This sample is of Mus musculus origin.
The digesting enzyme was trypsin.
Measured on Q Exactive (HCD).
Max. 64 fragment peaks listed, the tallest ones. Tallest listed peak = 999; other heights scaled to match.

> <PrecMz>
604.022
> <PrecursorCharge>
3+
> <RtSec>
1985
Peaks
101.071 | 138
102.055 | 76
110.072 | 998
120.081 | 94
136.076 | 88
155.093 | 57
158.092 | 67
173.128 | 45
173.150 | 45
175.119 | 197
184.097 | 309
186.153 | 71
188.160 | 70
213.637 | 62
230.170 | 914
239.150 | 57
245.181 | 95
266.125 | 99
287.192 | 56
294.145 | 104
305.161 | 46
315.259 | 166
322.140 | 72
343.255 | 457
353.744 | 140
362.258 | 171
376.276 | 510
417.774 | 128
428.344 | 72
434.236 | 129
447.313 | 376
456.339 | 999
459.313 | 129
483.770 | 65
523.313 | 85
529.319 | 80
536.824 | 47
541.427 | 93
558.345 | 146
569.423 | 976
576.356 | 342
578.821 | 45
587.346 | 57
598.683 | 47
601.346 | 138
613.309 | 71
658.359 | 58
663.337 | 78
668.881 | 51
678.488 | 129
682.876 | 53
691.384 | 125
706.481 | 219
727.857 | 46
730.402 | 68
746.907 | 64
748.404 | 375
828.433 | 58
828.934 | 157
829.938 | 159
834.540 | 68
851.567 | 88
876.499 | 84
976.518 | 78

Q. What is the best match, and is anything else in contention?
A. [TMT6plex]-ILIHQK[Succinyl]GDEAK[TMT6plex]
Conf.: strong
Could also be: none

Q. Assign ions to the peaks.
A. 376.276: y1, 447.313: y2, 576.356: y3, 691.384: y4, 748.404: y5, 976.518: y6, 343.255: b1, 456.339: b2, 569.423: b3, 706.481: b4, 353.744: b4²⁺, 834.540: b5, 417.774: b5²⁺, 558.345: y3-H2O, 523.313: b6-NH3²⁺, 315.259: a1, 428.344: a2, 541.427: a3, 678.488: a4, 266.125: internal-HQ, 101.071: imm(Q), 102.055: imm(E), 110.072: imm(H), 230.170: intact tag

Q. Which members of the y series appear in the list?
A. y1, y2, y3, y4, y5 and y6.

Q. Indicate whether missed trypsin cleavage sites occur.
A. There are none.